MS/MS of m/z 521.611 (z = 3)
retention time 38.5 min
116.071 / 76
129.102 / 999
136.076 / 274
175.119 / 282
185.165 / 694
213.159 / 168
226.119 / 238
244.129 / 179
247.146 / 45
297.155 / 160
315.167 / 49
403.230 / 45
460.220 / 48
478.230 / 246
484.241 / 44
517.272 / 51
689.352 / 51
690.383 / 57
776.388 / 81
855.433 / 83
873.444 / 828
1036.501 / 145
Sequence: VLADKYPSATNVQ[+0.9840]R (very likely); or VLADKYPSATN[+0.9840]VQR (long shot)
Positional isomers that this scan does not fully resolve.
Modified residues: deamidation on Q13; Elemental formula: C68H111N19O23; Explained intensity: 67%; Cleavages seen: 8 of 13; Observed mass: 1561.811 Da; Residues whose order the peaks leave open: V1-L2, A3-K5, A9-T10, V12-Q13
Fragment ions (best match): 136.076 imm(Y) | 175.119 y1 | 185.165 a2 | 213.159 b2 | 244.129 int DK | 315.167 int ADK | 403.230 y3 | 478.230 int ADKY | 517.272 y4 | 689.352 y6 | 690.383 b6 | 776.388 y7 | 855.433 y8-H2O | 873.444 y8 | 1036.501 y9

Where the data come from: Protease: trypsin. Note that the instrument was Q Exactive HF.